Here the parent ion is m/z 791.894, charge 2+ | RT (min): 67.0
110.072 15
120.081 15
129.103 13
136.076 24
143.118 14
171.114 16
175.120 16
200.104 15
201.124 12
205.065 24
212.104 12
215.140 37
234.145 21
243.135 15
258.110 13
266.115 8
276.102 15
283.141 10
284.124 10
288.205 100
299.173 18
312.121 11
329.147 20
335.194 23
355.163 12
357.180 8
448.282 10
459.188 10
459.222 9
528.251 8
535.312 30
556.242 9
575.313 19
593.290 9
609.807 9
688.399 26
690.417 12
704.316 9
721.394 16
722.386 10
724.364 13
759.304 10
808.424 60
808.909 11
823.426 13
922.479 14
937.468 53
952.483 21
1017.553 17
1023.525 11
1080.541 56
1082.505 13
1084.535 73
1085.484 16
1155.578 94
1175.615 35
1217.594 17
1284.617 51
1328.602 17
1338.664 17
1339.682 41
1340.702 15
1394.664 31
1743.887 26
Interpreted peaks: 234.145 y2+ +SK; 335.194 y3+ +T; 448.282 y4+ +L; 535.312 y5+ +S; 721.394 y6+ +W; 808.424 y7+ +S; 937.468 y8+ +E; 1084.535 y9+ +F; 1155.578 y10+ +A; 1284.617 y11+ +E; 171.114 b2+ +VA; 299.173 b3+ +Q; 129.103 y1-H2O+; 1394.664 y12-H2O+; 143.118 a2+; 329.147 int(AQE); 120.081 Imm-F
Possible sequences:
#1 VAQEAFESWSLTSK 99%
PTMs: none | Calculated monoisotopic mass: 1581.7675 Da | Intensity explained: 40% | Cleavages seen: 11 of 13 | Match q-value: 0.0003 | Protein match: Putative aldehyde dehydrogenase AldA (aldA, Q99X54) | Protein's organism: Staphylococcus aureus | Measured neutral mass: 1581.773 Da

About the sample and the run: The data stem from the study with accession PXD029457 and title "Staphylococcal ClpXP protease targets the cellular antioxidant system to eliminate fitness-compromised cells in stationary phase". The sample derives from Staphylococcus aureus. The study asks how Staphylococcus aureus maintains population fitness in stationary phase after growth with excess glucose, proposing that acetate-induced protein damage triggers ClpXP-dependent cell death by degrading antioxidant capacity. Proteomes of a clpP mutant and wild type were compared in stationary phase, with three biological replicates per group. For digestion, trypsin was used. The spectra were recorded on Orbitrap Fusion Lumos.